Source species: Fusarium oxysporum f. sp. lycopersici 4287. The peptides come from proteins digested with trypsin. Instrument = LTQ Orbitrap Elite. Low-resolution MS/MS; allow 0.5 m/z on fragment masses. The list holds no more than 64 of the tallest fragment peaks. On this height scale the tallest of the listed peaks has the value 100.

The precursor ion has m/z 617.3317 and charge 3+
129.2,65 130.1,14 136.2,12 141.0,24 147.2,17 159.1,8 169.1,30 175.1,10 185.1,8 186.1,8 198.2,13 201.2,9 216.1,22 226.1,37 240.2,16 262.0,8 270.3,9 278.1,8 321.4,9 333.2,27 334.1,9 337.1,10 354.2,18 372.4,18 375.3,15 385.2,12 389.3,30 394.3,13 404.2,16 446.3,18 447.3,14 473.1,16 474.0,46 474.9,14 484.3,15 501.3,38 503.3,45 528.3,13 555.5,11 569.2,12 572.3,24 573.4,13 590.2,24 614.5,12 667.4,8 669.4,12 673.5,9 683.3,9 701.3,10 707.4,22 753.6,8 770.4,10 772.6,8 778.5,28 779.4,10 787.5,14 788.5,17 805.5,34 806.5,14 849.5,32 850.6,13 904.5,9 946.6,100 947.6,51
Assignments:
* 147.2 = y1
* 333.2 = y3
* 446.3 = y4
* 707.4 = y6
* 778.5 = y7
* 849.5 = y8
* 946.6 = y9
* 474.0 = y9 2+
* 216.1 = b2
* 805.5 = b7
* 904.5 = b8
* 501.3 = b9 2+
* 572.3 = b11 2+
* 129.2 = y1-H2O
* 198.2 = b2-H2O
* 701.3 = b6-NH3
* 136.2 = immonium Y
* 779.4 = y7 isotope
* 806.5 = b7 isotope
* 850.6 = y8 isotope
* 947.6 = y9 isotope
Peptide matches:
1) SKPQYNSVPAANFISVK, very high, 99%
Monoisotopic mass: 1848.9734 Da; Bonds covered: 9 of 16; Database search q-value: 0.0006; Neutral mass: 1848.973 Da; Order not fixed by the main ion series: S1-K2, P3-S7, N12-F13, S15-V16